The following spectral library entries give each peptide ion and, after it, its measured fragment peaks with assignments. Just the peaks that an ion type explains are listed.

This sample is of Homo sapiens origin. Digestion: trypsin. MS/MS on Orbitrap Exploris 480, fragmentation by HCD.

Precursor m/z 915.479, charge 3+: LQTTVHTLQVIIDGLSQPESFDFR
120.081;153 [imm. F],
175.119;138 [y1],
201.124;61 [internal TV],
213.160;47 [internal VI],
216.098;73 [internal SQ],
228.135;45 [internal QV],
242.150;123 [b2],
258.145;39 [internal GLS],
286.140;107 [internal IDG],
322.187;393 [y2],
342.203;42 [internal IID],
355.160;40 [internal QPE],
399.224;40 [internal IIDG],
449.210;84 [y7^2],
503.277;41 [b9-NH3^2],
511.784;195 [b9^2],
552.310;65 [b10-H2O^2],
561.318;271 [b10^2],
617.861;74 [b11^2],
671.312;125 [y5],
680.370;61 [b6],
781.418;99 [b7],
800.363;68 [y6],
894.496;85 [b8],
897.411;1000 [y7],
909.469;46 [precursor-H2O^3],
1022.566;223 [b9],
1025.467;163 [y8],
1112.501;383 [y9],
1121.630;348 [b10],
1225.587;52 [y10],
1234.725;209 [b11],
1282.612;122 [y11],
1347.793;53 [b12],
1397.635;183 [y12],
1462.835;40 [b13],
1510.720;102 [y13],
1519.833;53 [b14]
Conf.: very strong

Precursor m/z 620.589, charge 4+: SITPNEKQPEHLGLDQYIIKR
136.076;381 [imm. Y],
171.113;68 [internal LG],
173.129;1000 [a2],
175.119;257 [y1],
199.108;55 [internal TP],
201.123;433 [b2],
212.103;112 [internal PN],
302.171;98 [b3],
303.213;77 [y2],
341.145;72 [internal PNE],
402.244;60 [y6-NH3^2],
416.299;236 [y3],
529.381;219 [y4],
545.300;102 [y18^4],
545.546;118 [y18^4 M+1],
553.324;69 [y9^2],
597.298;52 [internal PNEKQ],
609.866;82 [y10^2],
678.395;85 [y11^2],
692.452;105 [y5],
694.371;84 [y17^3],
726.724;195 [y18^3],
760.412;96 [y19^3],
791.443;163 [y13^2],
803.474;52 [y6-NH3],
820.513;88 [y6],
830.422;51 [b15^2],
846.461;53 [y14-H2O^2],
846.961;113 [y14-NH3^2],
919.525;54 [y15^2],
935.534;96 [y7],
1048.619;48 [y8],
1105.635;268 [y9],
1218.727;92 [y10]
Conf.: very strong